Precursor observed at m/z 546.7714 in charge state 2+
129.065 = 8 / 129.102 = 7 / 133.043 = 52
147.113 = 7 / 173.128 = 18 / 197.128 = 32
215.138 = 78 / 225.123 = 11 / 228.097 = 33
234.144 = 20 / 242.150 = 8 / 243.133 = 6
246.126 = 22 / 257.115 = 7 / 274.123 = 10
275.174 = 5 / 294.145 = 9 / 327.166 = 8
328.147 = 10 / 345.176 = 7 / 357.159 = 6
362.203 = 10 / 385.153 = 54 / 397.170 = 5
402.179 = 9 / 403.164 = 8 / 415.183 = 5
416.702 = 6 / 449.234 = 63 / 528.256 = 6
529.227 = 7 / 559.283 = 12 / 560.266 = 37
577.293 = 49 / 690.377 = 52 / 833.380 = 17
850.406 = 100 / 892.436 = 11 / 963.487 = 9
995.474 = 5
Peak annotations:
147.113 y1 +K
234.144 y2 +S
362.203 y3 +Q
449.234 y4 +S
225.123 y4^2
577.293 y5 +Q
690.377 y6 +L
850.406 y7 +C[Carbamidomethyl]
963.487 y8 +I
243.133 b2 +EI
403.164 b3 +C[Carbamidomethyl]
129.102 y1-H2O
345.176 y3-NH3
559.283 y5-H2O
560.266 y5-NH3
833.380 y7-NH3
416.702 y7-H2O^2
385.153 b3-H2O
215.138 a2
242.150 int LQ
246.126 int IC[Carbamidomethyl]-CO
274.123 int IC[Carbamidomethyl]
402.179 int C[Carbamidomethyl]LQ
133.043 immonium C(cam)
Rank 1: EIC[Carbamidomethyl]LQSQSK, near certain
Precursor mass error: +0.1 ppm; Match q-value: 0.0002; Observed mass: 1091.528 Da; Order not fixed by the main ion series: none

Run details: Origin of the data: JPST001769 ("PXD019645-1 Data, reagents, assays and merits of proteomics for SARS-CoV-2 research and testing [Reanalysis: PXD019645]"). The protease here was trypsin. Analysis was carried out on Orbitrap Fusion Lumos.